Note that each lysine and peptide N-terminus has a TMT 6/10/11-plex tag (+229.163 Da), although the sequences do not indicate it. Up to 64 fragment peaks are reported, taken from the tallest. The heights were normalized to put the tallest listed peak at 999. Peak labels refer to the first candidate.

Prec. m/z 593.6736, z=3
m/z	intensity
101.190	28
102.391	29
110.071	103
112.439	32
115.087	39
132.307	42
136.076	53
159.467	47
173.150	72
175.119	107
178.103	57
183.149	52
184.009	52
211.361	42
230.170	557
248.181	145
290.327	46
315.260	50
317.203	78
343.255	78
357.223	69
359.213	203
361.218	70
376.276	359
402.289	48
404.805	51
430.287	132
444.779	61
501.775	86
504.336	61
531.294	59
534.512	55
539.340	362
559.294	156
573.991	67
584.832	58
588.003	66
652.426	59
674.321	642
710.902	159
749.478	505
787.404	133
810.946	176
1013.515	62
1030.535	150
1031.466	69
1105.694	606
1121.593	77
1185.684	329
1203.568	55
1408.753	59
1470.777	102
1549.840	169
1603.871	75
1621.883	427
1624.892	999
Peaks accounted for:
136.076,imm(Y)
230.170,whole tag
357.223,int(LSR)
359.213,b1
376.276,y1
444.779,y5-NH3^2
531.294,a3
539.340,y2
559.294,b3
588.003,p-NH3^3
652.426,y3
674.321,b4
710.902,y10^2
749.478,y4
787.404,b5
1013.515,b7-NH3
1030.535,b7
1105.694,y7
Likeliest peptide: EAEDLSRPLYK 0.99
Modified residues: only the fixed ones
Calculated monoisotopic mass: 1777.9980 Da
Mass error: +0.5 ppm
Intensity explained: 50%
Bond coverage: 8 of 10
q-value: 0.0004
Precursor neutral mass: 1777.999 Da
Stretches of unproven order: A2-E3, S6-R7

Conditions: Sample organism: Canis lupus familiaris. Recorded for this sample: strain: MDCK-II. The proteins had been digested by trypsin. Data were collected on Orbitrap Fusion Lumos.